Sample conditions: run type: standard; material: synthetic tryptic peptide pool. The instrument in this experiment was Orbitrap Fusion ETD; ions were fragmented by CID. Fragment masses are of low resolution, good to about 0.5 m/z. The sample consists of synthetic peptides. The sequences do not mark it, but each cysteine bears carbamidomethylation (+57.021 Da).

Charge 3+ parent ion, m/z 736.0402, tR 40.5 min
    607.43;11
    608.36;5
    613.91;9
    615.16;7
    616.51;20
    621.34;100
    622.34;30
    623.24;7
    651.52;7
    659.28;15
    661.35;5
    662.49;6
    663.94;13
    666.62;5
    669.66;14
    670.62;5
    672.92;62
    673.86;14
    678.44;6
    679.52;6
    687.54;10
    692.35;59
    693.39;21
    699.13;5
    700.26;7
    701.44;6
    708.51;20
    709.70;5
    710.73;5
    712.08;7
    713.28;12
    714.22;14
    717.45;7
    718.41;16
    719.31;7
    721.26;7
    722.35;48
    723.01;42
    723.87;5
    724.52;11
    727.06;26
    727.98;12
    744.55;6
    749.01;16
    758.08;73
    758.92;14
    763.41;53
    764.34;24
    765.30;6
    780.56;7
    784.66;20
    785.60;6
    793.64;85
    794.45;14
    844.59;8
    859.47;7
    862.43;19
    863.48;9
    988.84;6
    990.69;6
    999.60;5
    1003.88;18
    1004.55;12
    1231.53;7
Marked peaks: 621.34 -> y5; 692.35 -> y6; 763.41 -> y7; 862.43 -> y8; 1231.53 -> b10; 616.51 -> b10++; 672.92 -> b11++; 722.35 -> b12++; 758.08 -> b13++; 793.64 -> b14++; 607.43 -> b10-H2O++; 663.94 -> b11-H2O++; 749.01 -> b13-H2O++; 784.66 -> b14-H2O++; 622.34 -> y5 M+1; 693.39 -> y6 M+1; 764.34 -> y7 M+1; 863.48 -> y8 M+1
Candidate: DVTLCHQLTYIVAAPM[Oxidation]TTR
Estimated confidence: good
Modified residues: oxidation on M16; Elemental formula: C95H156N26O30S2; Calculated mass: 2205.0922 Da; Precursor mass error: +3.0 ppm